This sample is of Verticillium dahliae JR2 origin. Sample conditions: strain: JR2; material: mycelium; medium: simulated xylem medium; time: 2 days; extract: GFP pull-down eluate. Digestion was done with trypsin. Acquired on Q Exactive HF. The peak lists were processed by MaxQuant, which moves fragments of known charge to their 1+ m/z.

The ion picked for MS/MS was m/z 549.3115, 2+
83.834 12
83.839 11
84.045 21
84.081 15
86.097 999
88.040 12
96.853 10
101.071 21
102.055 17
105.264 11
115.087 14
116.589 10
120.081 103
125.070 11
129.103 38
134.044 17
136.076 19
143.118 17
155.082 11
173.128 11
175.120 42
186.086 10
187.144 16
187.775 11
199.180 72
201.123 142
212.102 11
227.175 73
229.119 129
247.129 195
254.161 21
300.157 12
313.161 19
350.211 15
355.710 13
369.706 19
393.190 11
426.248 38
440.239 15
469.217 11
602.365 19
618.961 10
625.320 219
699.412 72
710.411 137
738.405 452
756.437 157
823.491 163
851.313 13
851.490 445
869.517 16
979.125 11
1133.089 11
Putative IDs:
- RPWGQILLD (high, 95%)
Precursor error: +5.0 ppm | Share of listed intensity explained: 78% | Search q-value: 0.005 | Precursor neutral mass: 1096.608 Da | Peptide ends: one end was not made by the enzyme | Residues whose order the peaks leave open: R1-P2, G4-Q5
Fragment matches:
m/z 84.045: imm. Q-NH3
m/z 86.097: imm. L/I
m/z 88.040: imm. D
m/z 101.071: imm. Q
m/z 134.044: y1+
m/z 186.086: int(GQ)
m/z 199.180: int(IL-CO)
m/z 227.175: int(IL)
m/z 229.119: y2-H2O+
m/z 247.129: y2+
m/z 254.161: b2+
m/z 313.161: b5++
m/z 369.706: b6++
m/z 426.248: b7++
m/z 440.239: b3+
m/z 469.217: int(PWGQ)
m/z 625.320: b5+
m/z 710.411: a6+
m/z 738.405: b6+
m/z 823.491: a7+
m/z 851.490: b7+